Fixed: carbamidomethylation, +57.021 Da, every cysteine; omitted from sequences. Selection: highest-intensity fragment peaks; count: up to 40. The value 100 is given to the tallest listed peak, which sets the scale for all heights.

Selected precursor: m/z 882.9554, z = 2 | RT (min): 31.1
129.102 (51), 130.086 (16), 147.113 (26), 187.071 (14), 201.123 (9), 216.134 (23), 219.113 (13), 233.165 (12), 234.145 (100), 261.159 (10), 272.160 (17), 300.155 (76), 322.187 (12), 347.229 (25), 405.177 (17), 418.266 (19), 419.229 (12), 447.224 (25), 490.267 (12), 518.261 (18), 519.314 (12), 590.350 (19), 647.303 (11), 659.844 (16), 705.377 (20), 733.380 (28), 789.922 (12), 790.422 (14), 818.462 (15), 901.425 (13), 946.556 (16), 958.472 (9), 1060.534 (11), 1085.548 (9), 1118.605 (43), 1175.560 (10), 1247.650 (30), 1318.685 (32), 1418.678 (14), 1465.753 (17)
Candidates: {"ADIFAEGDKIDATAISK": "99%"}
Mods: none | Chemical formula: C77H125N19O28 | Calculated monoisotopic mass: 1763.8941 Da | Share of listed intensity explained: 95% | Bonds covered: 14 of 16 | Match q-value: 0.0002 | Protein: Large ribosomal subunit protein uL3 (rplC, C7GD05) | Location: 115-131 | Taxon: Roseburia intestinalis | Precursor neutral mass: 1763.896 Da | Stretches of unproven order: A1-D2, G7-D8
Peak assignments:
y1 147.113
y2 234.145
y3 347.229
y4 418.266
y5 519.314
y6 590.350
y7 705.377
y8 818.462
y9 946.556
y11 1118.605
y12 1247.650
y13 1318.685
y13++ 659.844
y14 1465.753
y14++ 733.380
y15++ 789.922
b2 187.071
b3 300.155
b4 447.224
b5 518.261
b6 647.303
b10 1060.534
b11 1175.560
b14 1418.678
y1-H2O 129.102
y1-NH3 130.086
y2-H2O 216.134
a3 272.160
a4 419.229
a5 490.267
internal IS 201.123
internal FA 219.113
internal IF-CO 233.165
internal IF 261.159
internal FAEG 405.177
y15++ 13C 790.422

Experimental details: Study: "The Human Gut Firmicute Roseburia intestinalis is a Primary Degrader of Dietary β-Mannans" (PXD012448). Sample species: Roseburia intestinalis L1-82. Recorded for this sample: strain: L1-82; genome: PRJNA30005; medium: YCFA with 0.5% acetylated galactoglucomannan; time: mid-exponential phase. The proteins were cleaved with trypsin. For these measurements the instrument was Q Exactive and fragmentation was done by HCD.